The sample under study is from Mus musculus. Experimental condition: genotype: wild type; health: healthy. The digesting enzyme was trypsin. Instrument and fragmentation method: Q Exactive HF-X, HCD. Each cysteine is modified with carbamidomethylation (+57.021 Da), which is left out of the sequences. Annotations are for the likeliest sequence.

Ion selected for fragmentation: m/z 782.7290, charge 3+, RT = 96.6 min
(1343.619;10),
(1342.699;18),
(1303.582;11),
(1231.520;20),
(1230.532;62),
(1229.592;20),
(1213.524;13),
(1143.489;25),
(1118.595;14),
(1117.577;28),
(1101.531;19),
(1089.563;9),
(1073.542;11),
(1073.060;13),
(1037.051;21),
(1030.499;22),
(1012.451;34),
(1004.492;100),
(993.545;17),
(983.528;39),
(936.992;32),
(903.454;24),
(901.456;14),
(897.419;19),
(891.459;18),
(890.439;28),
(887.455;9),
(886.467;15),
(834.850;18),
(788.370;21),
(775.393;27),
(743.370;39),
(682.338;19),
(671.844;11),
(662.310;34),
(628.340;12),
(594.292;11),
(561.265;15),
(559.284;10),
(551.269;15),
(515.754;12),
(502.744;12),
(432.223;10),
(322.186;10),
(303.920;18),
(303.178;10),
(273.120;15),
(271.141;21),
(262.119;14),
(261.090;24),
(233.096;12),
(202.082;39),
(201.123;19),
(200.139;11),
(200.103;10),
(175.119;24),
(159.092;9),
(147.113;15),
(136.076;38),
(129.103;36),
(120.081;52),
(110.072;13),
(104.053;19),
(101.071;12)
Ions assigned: 1004.492 y(8)+, 662.310 y(5)+, 1117.577 y(9)+, 775.393 y(6)+, 903.454 y(7)+, 175.119 y(1)+, 1030.499 b(9)+, 788.370 b(7)+, 1229.592 b(11)+, 1101.531 b(10)+, 104.053 immonium M, 1342.699 b(12)+, 561.265 y(4)+, 551.269 b(10)++, 901.456 b(8)+, 515.754 b(9)++, 101.071 immonium Q, 1073.542 a(10)+, 671.844 b(12)++, 303.178 y(2)+, 432.223 y(3)+
Suggested sequence: RMGQVSELEAQLTQLTEEQR
Probability: 0.99
Other possibilities: none
Modifications: none
Elemental formula: C96H164N30O36S
Error: +0.3 ppm
Explained intensity: 34%
Backbone bonds with an ion: 13 of 19
Protein: Golgin subfamily A member 4 (Golga4, Q91VW5)
Location: 1282-1301
Protein's organism: Mus musculus
Order not shown by the fragments: R1-E7